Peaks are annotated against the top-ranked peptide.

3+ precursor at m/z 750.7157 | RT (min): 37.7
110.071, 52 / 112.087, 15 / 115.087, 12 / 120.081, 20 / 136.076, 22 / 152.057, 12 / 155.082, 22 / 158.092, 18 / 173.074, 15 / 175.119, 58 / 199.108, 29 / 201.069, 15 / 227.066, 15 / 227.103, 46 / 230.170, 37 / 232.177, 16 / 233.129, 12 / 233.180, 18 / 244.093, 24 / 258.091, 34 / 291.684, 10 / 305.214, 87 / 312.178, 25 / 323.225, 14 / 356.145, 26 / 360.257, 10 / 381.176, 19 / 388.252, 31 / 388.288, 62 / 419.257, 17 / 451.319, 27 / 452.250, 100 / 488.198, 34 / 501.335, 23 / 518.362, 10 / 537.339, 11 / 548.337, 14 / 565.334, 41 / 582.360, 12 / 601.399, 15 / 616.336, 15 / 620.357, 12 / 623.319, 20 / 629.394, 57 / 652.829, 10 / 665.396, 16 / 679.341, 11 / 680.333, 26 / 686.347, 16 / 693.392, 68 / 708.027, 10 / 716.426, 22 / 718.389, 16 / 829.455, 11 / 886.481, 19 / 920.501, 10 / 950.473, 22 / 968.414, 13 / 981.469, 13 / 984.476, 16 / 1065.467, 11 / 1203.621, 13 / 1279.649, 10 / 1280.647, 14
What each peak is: y4 at 488.198, y5 at 920.501, y8 at 1203.621, b1 at 452.250, b2 at 565.334, b3 at 693.392, b6 at 950.473, y2-18 at 244.093, b2-64 at 501.335, b3-64 at 629.394, b5-64 at 829.455, b6-64 at 886.481, a2 at 537.339, a3 at 665.396, int PCG at 258.091, int PEE at 356.145, int PPAD at 381.176, int PADK(tmtpro) at 716.426, cleaved tag at 305.214
Shortlist:
1. (tmtpro)-M(ox)LQPCGPPADK(tmtpro)PEEN - confident, 99%
Chemical formula: C84[13C]14H158N20[15N]4O31S2
Mass error: -2.9 ppm
Intensity explained: 42%
Bond coverage: 7 of 14
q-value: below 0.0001
From protein: Splicing factor 3B subunit 5 (SF3B5, Q9BWJ5)
Taxon: Homo sapiens

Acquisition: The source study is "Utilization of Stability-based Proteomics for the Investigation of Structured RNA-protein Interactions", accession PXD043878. Sample: Homo sapiens. Experimental condition: strain: LNCaP; material: nuclear lysate. Digestion enzyme: trypsin. The instrument was Orbitrap Exploris 480, and the fragmentation method was HCD.